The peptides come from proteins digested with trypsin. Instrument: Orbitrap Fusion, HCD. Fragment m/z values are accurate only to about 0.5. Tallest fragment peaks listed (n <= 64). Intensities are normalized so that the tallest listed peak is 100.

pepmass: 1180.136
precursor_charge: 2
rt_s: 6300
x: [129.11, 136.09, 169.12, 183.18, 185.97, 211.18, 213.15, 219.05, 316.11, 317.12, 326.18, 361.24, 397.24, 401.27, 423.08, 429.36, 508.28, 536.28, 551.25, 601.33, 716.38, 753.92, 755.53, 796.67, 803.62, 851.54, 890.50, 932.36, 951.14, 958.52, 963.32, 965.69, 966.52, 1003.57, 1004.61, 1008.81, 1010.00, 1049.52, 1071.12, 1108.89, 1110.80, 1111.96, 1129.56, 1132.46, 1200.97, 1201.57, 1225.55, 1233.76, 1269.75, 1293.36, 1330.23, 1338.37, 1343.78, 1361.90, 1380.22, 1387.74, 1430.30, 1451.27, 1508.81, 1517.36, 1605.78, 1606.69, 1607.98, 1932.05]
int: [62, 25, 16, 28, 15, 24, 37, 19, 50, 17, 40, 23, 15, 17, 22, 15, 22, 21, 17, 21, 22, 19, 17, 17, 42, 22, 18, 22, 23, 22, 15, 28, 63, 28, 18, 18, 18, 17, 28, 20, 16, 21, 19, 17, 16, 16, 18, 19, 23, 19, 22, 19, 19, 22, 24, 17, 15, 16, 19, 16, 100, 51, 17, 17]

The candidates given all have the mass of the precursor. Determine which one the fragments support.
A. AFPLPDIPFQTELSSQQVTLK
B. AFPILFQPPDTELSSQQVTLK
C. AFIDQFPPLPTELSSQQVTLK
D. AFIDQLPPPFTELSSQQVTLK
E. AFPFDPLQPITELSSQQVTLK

A

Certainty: near certain
Peak assignments: y(3) +TLK 361.24, y(6) +QQV 716.38, y(8) +SS 890.50, y(9) +L 1003.57, y(10) +E 1132.46, y(11) +T 1233.76, y(12) +Q 1361.90, y(13) +F 1508.81, y(14) +P 1605.78, y(19)++ 1071.12, b(2) +AF 219.05, b(3) +P 316.11, b(4) +L 429.36, b(8) 851.54, y(1)-H2O 129.11, y(12)-H2O 1343.78, b(5)-H2O 508.28, a(4) 401.27, y(7) or y(14)++ 803.62, y(9) iso1 1004.61, y(14) iso1 1606.69